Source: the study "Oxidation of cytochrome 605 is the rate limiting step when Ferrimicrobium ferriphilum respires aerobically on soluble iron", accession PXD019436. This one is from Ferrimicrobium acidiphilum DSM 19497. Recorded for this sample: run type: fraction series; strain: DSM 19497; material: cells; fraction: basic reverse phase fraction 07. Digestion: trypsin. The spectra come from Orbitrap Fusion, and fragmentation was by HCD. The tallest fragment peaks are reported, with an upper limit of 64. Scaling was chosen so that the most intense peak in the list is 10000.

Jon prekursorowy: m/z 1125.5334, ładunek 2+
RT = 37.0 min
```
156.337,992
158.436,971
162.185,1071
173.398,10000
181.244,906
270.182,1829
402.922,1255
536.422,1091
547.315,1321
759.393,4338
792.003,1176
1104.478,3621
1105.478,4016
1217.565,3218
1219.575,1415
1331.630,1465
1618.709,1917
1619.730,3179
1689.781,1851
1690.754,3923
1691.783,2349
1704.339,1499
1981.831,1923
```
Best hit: GLVYQAC[Carbamidomethyl]QLIDDDPDGQ[Deamidated]LTK
Confidence in the match: fairly confident
Modified residues: carbamidomethylation on C7 and deamidation on Q17; Formula: C96H152N24O36S; Calculated mass: 2249.0522 Da; Explained intensity: 36%; Protein: Acyl-CoA dehydrogenase (acdA3, A0A0D8FWK1); Stretches of unproven order: G1-V3, Y4-Q5, A6-L9, P14-D15, G16-K20
Explained peaks: b(3)+ = 270.182 | y(5)+ = 547.315 | y(7)+ = 759.393 | y(10)+ = 1104.478 | y(10)+ 13C = 1105.478 | y(11)+ = 1217.565 | y(15)+ = 1689.781